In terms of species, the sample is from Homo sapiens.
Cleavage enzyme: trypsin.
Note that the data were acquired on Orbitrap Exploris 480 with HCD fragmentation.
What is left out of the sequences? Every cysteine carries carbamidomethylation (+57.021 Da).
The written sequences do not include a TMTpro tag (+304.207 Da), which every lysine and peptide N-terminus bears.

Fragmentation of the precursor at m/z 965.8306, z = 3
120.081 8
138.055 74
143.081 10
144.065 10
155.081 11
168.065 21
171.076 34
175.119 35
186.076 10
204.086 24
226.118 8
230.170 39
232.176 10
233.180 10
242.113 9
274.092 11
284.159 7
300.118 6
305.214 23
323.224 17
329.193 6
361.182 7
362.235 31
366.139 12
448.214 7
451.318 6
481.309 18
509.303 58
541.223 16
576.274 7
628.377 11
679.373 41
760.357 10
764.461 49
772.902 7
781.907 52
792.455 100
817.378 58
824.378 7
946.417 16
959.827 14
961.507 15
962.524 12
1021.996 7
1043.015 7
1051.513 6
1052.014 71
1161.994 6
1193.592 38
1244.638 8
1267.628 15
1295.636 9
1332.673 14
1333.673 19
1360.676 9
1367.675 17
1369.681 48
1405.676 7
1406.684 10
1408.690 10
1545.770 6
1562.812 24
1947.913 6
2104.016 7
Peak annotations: y1 +R 175.119 | y3 +GE 361.182 | y4 +S 448.214 | y6 +GA 576.274 | y8 +PS 760.357 | y9 +G 817.378 | y19 2104.016 | y23++ 1267.628 | b1 +G 362.235 | b2 +F 509.303 | b4 +P[+15.9949]G 679.373 | b5 +L 792.455 | b7 +P[+15.9949]G 962.524 | a2 481.309 | a5 764.461 | precursor-H2O+++ 959.827 | int. GPS 242.113 | int. P[+15.9949]GL 284.159 | int. GEP[+15.9949] 300.118 | immonium F 120.081 | intact tag 305.214
Proposed sequence: GFP[+15.9949]GLP[+15.9949]GP[+15.9949]SGEP[+15.9949]GKQGPSGASGER (35%) / something unlisted (65%)
Measured neutral mass: 2894.470 Da